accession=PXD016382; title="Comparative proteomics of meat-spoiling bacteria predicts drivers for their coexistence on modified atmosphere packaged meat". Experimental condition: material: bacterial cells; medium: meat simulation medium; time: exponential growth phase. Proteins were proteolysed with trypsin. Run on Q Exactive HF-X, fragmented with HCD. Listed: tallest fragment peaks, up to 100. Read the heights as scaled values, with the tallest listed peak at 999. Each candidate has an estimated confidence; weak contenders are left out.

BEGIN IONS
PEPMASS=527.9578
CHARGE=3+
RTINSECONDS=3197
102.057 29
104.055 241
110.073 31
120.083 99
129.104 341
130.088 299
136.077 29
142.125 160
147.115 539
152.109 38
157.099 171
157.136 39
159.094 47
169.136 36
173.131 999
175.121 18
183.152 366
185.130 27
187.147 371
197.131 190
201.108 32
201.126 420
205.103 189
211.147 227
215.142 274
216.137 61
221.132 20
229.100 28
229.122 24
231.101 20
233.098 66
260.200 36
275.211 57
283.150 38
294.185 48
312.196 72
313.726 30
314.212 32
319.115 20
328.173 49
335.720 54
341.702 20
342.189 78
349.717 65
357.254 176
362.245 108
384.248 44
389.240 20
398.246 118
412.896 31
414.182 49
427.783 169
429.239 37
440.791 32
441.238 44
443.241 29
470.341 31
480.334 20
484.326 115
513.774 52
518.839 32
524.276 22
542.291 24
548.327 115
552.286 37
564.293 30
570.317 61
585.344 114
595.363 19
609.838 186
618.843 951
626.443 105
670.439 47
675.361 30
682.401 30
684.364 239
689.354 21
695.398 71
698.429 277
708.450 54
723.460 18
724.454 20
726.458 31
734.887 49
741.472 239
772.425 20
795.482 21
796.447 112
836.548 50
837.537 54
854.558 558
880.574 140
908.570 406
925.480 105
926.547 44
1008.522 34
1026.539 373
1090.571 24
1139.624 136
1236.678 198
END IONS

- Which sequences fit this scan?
  * ITMPLTETFWSKK 0.99

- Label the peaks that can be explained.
  m/z 102.06: imm E
m/z 104.06: imm M
m/z 120.08: imm F
m/z 129.10: y1-H2O
m/z 130.09: y1-NH3
m/z 147.12: y1
m/z 159.09: imm W
m/z 183.15: PL-CO internal
m/z 187.15: a2
m/z 197.13: b2-H2O
m/z 205.10: TM-CO internal
m/z 211.15: PL internal
m/z 215.14: b2
m/z 216.14: SK internal
m/z 231.10: TE internal
m/z 233.10: TM internal
m/z 275.21: y2
m/z 294.19: PLT-H2O internal
m/z 312.20: PLT internal
m/z 328.17: b3-H2O
m/z 342.19: MPL internal
m/z 362.25: y3
m/z 412.90: y10+++
m/z 441.24: PLTE internal
m/z 443.24: b4
m/z 513.77: y8++
m/z 542.29: PLTET internal
m/z 548.33: y4
m/z 570.32: y9++
m/z 609.84: y10-H2O++
m/z 618.84: y10++
m/z 675.36: y11-H2O++
m/z 684.36: y11++
m/z 695.40: y5
m/z 734.89: y12++
m/z 796.45: y6
m/z 1008.52: y8-H2O
m/z 1026.54: y8
m/z 1139.62: y9
m/z 1236.68: y10